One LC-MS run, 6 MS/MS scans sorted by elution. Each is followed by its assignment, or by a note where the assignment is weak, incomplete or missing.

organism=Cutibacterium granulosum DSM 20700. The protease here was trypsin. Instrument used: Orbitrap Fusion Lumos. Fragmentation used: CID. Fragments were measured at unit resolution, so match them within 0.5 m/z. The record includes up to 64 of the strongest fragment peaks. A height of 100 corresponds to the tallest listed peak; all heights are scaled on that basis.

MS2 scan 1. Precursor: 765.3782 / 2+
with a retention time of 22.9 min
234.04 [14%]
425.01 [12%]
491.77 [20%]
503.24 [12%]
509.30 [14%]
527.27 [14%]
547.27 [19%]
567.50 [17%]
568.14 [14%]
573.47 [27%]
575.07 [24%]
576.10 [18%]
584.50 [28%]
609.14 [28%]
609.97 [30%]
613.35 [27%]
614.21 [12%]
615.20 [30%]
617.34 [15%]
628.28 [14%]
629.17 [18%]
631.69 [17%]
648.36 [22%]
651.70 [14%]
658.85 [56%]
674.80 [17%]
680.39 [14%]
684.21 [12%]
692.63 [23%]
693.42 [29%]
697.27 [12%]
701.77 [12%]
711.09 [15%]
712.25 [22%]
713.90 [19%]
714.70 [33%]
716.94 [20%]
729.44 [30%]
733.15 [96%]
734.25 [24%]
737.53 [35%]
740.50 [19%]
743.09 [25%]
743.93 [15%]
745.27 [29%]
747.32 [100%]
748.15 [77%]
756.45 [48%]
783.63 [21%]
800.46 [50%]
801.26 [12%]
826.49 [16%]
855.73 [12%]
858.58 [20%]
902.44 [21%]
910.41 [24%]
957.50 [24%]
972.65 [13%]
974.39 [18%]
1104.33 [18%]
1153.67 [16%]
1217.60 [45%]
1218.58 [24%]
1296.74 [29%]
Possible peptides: no peptide assigned

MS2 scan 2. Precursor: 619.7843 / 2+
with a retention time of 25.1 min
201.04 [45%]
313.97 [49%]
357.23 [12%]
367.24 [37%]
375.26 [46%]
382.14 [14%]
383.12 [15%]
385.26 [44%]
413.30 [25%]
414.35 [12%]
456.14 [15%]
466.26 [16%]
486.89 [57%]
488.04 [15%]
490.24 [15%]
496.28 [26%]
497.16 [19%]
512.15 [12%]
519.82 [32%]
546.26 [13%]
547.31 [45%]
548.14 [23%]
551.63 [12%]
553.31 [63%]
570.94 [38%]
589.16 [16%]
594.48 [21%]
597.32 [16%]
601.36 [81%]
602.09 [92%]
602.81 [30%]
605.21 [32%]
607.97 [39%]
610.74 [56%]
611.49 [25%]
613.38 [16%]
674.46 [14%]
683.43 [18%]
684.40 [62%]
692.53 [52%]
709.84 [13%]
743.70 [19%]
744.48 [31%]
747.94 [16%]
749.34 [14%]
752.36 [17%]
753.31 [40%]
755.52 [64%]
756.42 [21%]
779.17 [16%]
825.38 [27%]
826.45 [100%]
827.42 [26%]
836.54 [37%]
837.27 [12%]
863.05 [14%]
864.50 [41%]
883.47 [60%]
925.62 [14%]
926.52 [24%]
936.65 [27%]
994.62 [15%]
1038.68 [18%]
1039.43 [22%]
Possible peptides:
#1 SESAETSGSIDR | very low
Interpreted peaks: b4-H2O 357.23, b4 375.26, y4 490.24, y10++ 512.15, y5 547.31, b6 605.21, prec-H2O++ 610.74, b7-H2O 674.46, b7 692.53, b8 749.34, b9 836.54, y8 864.50

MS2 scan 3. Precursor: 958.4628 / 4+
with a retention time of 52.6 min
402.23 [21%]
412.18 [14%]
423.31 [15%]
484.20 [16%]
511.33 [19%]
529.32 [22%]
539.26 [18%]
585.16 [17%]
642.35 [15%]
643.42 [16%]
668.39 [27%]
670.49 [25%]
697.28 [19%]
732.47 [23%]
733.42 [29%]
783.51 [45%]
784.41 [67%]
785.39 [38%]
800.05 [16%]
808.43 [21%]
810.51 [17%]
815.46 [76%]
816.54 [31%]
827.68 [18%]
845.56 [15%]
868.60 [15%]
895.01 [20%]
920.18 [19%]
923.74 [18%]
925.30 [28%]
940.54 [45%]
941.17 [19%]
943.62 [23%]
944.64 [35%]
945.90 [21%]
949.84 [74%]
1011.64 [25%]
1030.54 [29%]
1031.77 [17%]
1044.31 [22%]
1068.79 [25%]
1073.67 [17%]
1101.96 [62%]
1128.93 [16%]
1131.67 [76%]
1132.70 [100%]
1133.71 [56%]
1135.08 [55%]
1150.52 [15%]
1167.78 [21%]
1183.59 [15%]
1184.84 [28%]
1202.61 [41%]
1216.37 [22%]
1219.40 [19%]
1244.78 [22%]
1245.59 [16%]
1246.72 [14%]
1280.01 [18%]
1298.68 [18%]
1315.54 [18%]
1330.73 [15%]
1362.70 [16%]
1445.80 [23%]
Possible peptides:
#1 ADGSVVVNELAMRPHNTGHWTIDGAATSQFENHLR | fairly high
Interpreted peaks: a5 402.23, b5-H2O 412.18, b6-H2O 511.33, b6 529.32, y4 539.26, y5 668.39, y6 815.46, y6 isotope 816.54, y16++ 923.74, b18++ 925.30, y7 943.62, y25+++ 949.84, y18-H2O++ 1011.64, y8 1030.54, y28+++ 1068.79, y29+++ 1101.96, y9 1131.67, y31+++ 1167.78, b22-H2O++ 1184.84, y10 1202.61, y12 1330.73, y13 1445.80

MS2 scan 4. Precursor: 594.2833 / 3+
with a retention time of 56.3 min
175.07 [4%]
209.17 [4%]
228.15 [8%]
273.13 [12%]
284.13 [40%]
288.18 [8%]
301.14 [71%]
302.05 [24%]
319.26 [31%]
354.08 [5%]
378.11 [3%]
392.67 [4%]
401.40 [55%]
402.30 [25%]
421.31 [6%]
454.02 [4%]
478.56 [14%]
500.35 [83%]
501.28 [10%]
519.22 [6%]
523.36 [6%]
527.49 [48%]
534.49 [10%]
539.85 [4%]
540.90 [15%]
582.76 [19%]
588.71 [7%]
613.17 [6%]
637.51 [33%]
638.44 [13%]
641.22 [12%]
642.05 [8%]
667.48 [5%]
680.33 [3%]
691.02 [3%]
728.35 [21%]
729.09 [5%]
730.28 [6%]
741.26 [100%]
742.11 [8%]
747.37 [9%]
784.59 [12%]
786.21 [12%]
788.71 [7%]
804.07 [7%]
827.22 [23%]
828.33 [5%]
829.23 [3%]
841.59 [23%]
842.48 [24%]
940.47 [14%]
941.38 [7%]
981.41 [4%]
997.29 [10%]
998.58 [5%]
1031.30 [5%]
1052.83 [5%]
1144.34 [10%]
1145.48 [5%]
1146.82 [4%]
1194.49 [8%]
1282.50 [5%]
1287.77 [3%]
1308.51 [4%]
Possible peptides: not identified

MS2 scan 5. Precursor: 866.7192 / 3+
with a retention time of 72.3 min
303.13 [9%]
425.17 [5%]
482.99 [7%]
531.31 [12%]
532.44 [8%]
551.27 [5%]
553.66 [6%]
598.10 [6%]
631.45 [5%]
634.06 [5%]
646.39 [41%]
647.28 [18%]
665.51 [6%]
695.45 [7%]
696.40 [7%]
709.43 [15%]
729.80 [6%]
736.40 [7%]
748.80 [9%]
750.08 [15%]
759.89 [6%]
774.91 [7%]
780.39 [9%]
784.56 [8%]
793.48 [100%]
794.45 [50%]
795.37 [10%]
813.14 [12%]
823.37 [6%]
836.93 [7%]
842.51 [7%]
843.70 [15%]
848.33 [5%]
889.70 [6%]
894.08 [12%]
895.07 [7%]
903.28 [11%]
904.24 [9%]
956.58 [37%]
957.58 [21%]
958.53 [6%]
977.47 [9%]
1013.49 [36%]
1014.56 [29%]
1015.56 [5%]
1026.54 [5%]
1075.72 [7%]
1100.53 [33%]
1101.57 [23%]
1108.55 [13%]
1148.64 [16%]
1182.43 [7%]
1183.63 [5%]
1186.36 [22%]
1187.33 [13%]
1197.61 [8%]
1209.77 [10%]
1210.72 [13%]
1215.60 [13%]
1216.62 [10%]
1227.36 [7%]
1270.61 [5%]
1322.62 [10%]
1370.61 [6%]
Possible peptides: no confident match

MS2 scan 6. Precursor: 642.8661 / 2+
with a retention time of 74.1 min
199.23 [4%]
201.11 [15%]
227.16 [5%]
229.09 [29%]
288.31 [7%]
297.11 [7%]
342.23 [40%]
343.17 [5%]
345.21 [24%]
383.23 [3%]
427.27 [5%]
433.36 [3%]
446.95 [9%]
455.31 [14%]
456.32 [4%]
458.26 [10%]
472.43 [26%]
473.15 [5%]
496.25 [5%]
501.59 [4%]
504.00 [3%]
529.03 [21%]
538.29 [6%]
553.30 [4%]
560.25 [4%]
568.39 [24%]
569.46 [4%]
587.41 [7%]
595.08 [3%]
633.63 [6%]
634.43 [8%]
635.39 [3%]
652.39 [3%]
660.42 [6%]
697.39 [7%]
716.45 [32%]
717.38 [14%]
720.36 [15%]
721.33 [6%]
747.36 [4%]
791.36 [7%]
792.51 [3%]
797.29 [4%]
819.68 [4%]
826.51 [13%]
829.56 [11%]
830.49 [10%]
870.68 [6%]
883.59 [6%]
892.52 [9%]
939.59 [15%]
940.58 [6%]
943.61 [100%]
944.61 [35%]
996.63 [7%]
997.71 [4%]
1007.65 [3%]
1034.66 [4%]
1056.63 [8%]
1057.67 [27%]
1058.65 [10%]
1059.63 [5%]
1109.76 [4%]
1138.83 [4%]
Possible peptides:
#1 DILPVLEQVMK | medium
Interpreted peaks: a2 201.11, b2 229.09, b3 342.23, y8++ 472.43, y9++ 529.03, b5 538.29, y6 747.36, y7-NH3 829.56, y8 943.61, y8 isotope 944.61, b9 1007.65, y9 1056.63, b10 1138.83